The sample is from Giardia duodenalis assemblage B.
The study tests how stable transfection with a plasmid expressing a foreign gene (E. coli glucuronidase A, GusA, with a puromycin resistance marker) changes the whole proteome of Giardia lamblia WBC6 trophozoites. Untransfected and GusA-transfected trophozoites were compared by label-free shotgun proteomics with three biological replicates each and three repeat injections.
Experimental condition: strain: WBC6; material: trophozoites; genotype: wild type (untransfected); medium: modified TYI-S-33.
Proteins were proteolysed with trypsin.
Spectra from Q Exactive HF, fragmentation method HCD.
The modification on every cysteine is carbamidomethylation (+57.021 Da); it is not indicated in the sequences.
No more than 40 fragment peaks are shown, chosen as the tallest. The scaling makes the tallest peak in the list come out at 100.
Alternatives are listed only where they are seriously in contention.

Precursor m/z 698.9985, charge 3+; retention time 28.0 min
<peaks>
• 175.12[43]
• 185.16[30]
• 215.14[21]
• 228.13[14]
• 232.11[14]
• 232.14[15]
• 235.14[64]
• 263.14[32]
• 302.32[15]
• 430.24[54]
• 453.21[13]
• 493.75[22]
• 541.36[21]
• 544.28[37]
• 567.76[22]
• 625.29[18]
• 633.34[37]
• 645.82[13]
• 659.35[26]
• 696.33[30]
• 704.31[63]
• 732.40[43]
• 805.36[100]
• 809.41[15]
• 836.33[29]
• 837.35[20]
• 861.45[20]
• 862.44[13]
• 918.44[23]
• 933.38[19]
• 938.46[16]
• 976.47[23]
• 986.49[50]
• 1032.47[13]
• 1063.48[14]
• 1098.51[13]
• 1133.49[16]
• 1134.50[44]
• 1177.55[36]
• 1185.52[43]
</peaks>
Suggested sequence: IREYAVEDSNLTCNPTGR
Estimated confidence: very high
Modified residues: only the fixed ones
Calculated mass: 2093.9800 Da
Precursor mass error: -3.0 ppm
Intensity explained: 50%
Backbone bonds with an ion: 11 of 17
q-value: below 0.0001
Precursor neutral mass: 2093.974 Da
Order not fixed by the main ion series: I1-A5, S9-N10, P15-T16
Annotated peaks:
175.12 → y1
215.14 → internal-LT
228.13 → internal-NL
232.14 → y2
430.24 → y4
544.28 → y5
633.34 → b5
645.82 → b11++
696.33 → b12++
704.31 → y6
732.40 → b6
805.36 → y7
861.45 → b7
918.44 → y8
976.47 → b8
1177.55 → b10